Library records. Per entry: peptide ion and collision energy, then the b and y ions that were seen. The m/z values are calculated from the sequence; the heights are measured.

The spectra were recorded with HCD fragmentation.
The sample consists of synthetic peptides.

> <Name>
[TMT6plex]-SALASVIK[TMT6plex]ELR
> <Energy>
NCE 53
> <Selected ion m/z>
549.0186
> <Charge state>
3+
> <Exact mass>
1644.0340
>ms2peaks
175.119(1.00) [y1],
288.203(0.75) [y2],
317.202(0.67) [b1],
388.239(0.80) [b2],
417.246(0.08) [y3],
493.832(0.02) [y6²⁺],
501.323(0.68) [b3],
572.361(0.56) [b4],
572.866(0.02) [y8²⁺],
614.905(0.02) [b8²⁺],
659.393(0.48) [b5],
758.461(0.13) [b6],
774.503(0.02) [y4],
871.545(0.04) [b7],
887.588(0.03) [y5],
1073.688(0.04) [y7],
1144.725(0.03) [y8]
$$$$

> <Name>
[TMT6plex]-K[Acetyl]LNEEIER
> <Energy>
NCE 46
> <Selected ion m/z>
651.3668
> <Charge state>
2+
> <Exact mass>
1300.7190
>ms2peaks
175.119(1.00) [y1],
304.162(0.13) [y2],
378.726(0.05) [b4²⁺],
400.276(0.74) [b1],
417.246(0.19) [y3],
513.360(0.22) [b2],
546.288(0.13) [y4],
627.403(0.33) [b3],
675.331(0.04) [y5],
756.445(0.29) [b4],
789.374(0.04) [y6],
885.488(0.29) [b5],
902.458(0.11) [y7]
$$$$

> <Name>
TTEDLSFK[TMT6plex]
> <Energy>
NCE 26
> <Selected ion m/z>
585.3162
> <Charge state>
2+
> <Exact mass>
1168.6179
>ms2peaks
203.103(0.18) [b2],
332.145(0.03) [b3],
376.276(0.29) [y1],
447.172(0.23) [b4],
484.269(0.09) [y6²⁺],
523.344(0.44) [y2],
534.792(0.03) [y7²⁺],
560.256(0.14) [b5],
610.376(1.00) [y3],
647.288(0.04) [b6],
723.460(0.20) [y4],
838.487(0.21) [y5],
967.530(0.19) [y6]
$$$$

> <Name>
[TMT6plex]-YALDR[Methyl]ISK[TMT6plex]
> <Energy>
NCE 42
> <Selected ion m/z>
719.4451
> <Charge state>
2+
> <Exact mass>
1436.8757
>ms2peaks
373.758(0.87) [y4²⁺],
376.276(0.42) [y1],
393.234(0.81) [b1],
431.271(0.11) [y5²⁺],
463.308(0.70) [y2],
464.271(0.89) [b2],
576.392(0.48) [y3],
577.355(0.38) [b3],
692.382(1.00) [b4],
746.509(0.38) [y4],
862.498(0.16) [b5],
974.620(0.09) [y6],
1045.657(0.12) [y7]
$$$$

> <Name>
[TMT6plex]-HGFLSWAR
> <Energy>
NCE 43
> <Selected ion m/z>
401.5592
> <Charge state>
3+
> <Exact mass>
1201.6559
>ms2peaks
175.119(0.69) [y1],
184.118(1.00) [b1²⁺],
212.629(0.08) [b2²⁺],
246.156(0.24) [y2],
367.229(0.49) [b1],
424.251(0.77) [b2],
432.235(0.16) [y3],
519.267(0.45) [y4],
571.319(0.19) [b3],
632.352(0.11) [y5]
$$$$

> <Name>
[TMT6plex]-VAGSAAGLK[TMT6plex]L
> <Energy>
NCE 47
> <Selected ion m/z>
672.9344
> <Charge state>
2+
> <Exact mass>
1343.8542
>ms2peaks
329.239(1.00) [b1],
400.276(0.42) [b2],
401.273(0.05) [y6²⁺],
457.297(0.30) [b3],
489.360(0.41) [y2],
544.329(0.48) [b4],
602.444(0.10) [y3],
615.366(0.43) [b5],
659.465(0.20) [y4],
686.403(0.30) [b6],
730.502(0.14) [y5],
743.425(0.40) [b7],
801.540(0.05) [y6],
856.509(0.10) [b8],
888.572(0.03) [y7],
945.593(0.05) [y8],
1016.630(0.08) [y9]
$$$$

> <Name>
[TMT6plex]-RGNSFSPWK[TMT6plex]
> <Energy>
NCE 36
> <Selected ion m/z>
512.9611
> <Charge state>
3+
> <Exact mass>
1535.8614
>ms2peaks
193.639(0.03) [b1²⁺],
222.150(0.03) [b2²⁺],
279.172(0.05) [b3²⁺],
281.681(0.02) [y2²⁺],
322.688(0.25) [b4²⁺],
330.208(0.64) [y3²⁺],
373.724(0.09) [y4²⁺],
376.276(0.82) [y1],
386.271(0.03) [b1],
396.222(0.29) [b5²⁺],
439.738(0.54) [b6²⁺],
443.293(0.02) [b2],
488.264(0.09) [b7²⁺],
557.336(0.03) [b3],
562.355(0.86) [y2],
581.304(0.06) [b8²⁺],
644.368(0.08) [b4],
659.408(1.00) [y3],
746.440(0.31) [y4],
791.436(0.13) [b5],
878.468(0.20) [b6],
893.508(0.04) [y5],
980.540(0.01) [y6],
1151.605(0.01) [y8],
1161.600(0.02) [b8]
$$$$